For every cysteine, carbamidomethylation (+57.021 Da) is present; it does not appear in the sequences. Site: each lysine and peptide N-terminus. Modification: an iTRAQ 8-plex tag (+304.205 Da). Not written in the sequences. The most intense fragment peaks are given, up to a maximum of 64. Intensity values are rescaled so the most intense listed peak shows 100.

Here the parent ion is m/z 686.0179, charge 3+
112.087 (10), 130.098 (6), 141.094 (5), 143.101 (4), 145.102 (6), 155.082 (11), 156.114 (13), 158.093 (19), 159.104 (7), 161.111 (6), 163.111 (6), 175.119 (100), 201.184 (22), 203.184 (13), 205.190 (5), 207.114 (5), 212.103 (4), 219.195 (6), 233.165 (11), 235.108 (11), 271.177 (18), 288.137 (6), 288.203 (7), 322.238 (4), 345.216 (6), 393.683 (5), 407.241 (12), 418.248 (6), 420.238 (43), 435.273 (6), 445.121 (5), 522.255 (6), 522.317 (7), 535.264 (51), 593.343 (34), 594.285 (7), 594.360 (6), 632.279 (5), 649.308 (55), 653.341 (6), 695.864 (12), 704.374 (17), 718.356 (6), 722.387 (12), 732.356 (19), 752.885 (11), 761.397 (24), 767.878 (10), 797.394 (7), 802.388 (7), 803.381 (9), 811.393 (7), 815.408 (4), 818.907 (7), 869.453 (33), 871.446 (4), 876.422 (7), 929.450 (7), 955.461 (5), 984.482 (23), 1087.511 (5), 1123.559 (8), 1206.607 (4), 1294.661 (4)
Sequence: DDNPGLRDFEASFIR [99%]
Chemical formula: C83[13C]7H138N25[15N]O29 | Theoretical neutral mass: 2055.0328 Da | Mass error: -0.5 ppm | Observed mass: 2055.032 Da
Assigned peaks: 175.12 = y1+ | 288.20 = y2+ | 435.27 = y3+ | 593.34 = y5+ | 722.39 = y6+ | 869.45 = y7+ | 984.48 = y8+ | 704.37 = y12++ | 761.40 = y13++ | 818.91 = y14++ | 420.24 = b1+ | 535.26 = b2+ | 649.31 = b3+ | 803.38 = b5+ | 732.36 = b10++ | 767.88 = b11++ | 811.39 = b12++ | 158.09 = y1-NH3+ | 271.18 = y2-NH3+ | 418.25 = y3-NH3+ | 1123.56 = y9-NH3+ | 695.86 = y12-NH3++ | 752.89 = y13-NH3++ | 632.28 = b3-NH3+ | 802.39 = b12-H2O++ | 876.42 = b13-NH3++ | 155.08 = internal PG | 207.11 = internal SF-CO | 212.10 = internal NP | 235.11 = internal SF | 112.09 = immonium R-NH3

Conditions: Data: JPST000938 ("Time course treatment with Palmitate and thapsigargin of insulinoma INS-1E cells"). The sample comes from Rattus rattus. Sample conditions: material: INS-1E insulinoma cells; strain: INS-1E. The proteins were cleaved with trypsin. Acquisition details: instrument LTQ Orbitrap Velos, fragmentation HCD.